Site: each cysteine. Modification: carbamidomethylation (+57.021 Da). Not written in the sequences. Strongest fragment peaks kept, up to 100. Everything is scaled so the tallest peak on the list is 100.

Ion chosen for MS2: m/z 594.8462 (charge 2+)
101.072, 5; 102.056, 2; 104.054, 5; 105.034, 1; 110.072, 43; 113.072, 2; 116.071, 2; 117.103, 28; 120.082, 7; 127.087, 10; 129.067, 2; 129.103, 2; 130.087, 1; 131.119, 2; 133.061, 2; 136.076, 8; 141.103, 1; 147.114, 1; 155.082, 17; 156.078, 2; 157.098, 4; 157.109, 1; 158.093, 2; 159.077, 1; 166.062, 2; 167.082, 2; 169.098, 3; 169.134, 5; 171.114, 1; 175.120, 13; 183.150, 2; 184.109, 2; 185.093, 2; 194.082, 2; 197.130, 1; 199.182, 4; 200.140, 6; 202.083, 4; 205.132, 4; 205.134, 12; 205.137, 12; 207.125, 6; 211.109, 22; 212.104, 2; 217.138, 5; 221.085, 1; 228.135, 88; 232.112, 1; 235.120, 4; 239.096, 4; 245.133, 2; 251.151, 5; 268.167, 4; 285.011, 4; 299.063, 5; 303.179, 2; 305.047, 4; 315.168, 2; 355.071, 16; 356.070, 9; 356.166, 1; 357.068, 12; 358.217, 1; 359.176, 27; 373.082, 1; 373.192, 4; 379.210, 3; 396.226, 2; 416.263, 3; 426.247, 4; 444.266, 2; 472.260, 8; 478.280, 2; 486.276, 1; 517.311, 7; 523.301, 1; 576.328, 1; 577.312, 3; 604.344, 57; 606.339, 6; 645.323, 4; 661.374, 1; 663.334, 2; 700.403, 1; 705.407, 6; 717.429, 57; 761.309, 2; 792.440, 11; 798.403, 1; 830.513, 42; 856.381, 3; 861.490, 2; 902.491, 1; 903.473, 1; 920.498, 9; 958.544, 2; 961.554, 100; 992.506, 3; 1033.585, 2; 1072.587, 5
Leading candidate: VQMLISTLQR [firm, 99%]
Molecular formula: C51H93N15O15S | Monoisotopic mass: 1187.6696 Da | Precursor mass error: +6.9 ppm | Intensity explained: 57% | Taxon: Homo sapiens | Stretches of unproven order: V1-Q2
Peaks accounted for: y1 (175.120), y2 (303.179), y3 (416.263), y4 (517.311), y5 (604.344), y6 (717.429), y7 (830.513), y8 (961.554), b2 (228.135), b3 (359.176), b4 (472.260), y1-H2O (157.109), y1-NH3 (158.093), y6-NH3 (700.403), y9-NH3 (1072.587), b2-NH3 (211.109), a2 (200.140), a4 (444.266), int. ML-CO (217.138), int. ML (245.133), int. MLI (358.217), int. QML (373.192), int. QMLI (486.276), immonium Q (101.072), immonium M (104.054)

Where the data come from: The sample originates from Homo sapiens. The sample: strain: U2OS; material: cells; method: Q Exactive HF; fraction: F4. Digested with trypsin. The data were collected using HCD fragmentation.